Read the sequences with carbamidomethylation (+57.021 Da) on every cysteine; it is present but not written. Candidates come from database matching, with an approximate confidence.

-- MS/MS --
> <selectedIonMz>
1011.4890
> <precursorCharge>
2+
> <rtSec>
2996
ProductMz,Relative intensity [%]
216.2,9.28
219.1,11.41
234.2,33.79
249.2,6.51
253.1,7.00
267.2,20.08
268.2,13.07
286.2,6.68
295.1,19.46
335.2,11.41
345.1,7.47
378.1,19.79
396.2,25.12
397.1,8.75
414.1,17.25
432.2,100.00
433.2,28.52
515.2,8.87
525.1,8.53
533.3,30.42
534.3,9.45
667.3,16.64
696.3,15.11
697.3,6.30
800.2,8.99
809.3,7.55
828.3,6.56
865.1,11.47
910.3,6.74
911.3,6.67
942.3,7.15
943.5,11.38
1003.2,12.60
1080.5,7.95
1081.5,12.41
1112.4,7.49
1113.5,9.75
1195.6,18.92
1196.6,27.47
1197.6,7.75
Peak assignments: 234.2 is y2, 335.2 is y3, 432.2 is y4, 533.3 is y5, 696.3 is y6, 910.3 is y8, 1080.5 is y10, 667.3 is y12++, 295.1 is b2, 396.2 is b3, 942.3 is b7, 1112.4 is b9, 216.2 is y2-H2O, 414.1 is y4-H2O, 378.1 is b3-H2O, 525.1 is b4-H2O, 809.3 is b6-H2O, 267.2 is a2, 515.2 is a4, 1195.6 is y11 or b10-H2O, 397.1 is b3 isotope, 433.2 is y4 isotope, 534.3 is y5 isotope, 697.3 is y6 isotope
Best candidate: YMTFFHDGLTIYTPTSK [confident, 99%]
Precursor mass error: +1.5 ppm | Residues the ladder does not order: Y1-M2, H6-D7, G8-L9, T10-I11, S16-K17

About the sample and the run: Sample organism: Bacillus subtilis subsp. subtilis NCIB 3610 = ATCC 6051 = DSM 10. The digesting enzyme was trypsin. The peptide ions were fragmented by HCD. Expect fragment mass errors of up to 0.5 m/z.